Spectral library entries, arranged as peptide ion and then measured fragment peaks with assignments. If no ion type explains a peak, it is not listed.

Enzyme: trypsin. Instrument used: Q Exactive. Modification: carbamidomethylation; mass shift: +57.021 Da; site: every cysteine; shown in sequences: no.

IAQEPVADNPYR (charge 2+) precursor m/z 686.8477
```
101.07,24 Q immonium
102.06,5 E immonium
157.13,8 a2
175.12,10 y1
185.13,14 b2
313.19,22 b3
329.15,9 int. AQE
435.24,6 y3
442.23,10 b4
466.24,17 y8++
549.28,19 y4
585.78,12 y10-H2O++
664.30,7 y5
735.34,14 y6
931.47,100 y8
1060.51,21 y9
```
Reliability: 99%

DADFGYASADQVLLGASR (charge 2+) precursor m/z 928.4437
```
136.08,26 Y immonium
175.12,38 y1
187.07,17 b2
262.15,14 y2
302.10,45 b3
390.21,52 y4
503.30,29 y5
506.19,19 b5
616.38,24 y6
669.26,15 b6
740.29,12 b7
843.51,26 y8
958.54,31 y9
1029.57,36 y10
1116.61,100 y11
1187.64,98 y12
1350.69,24 y13
1407.72,41 y14
```
Reliability: 99%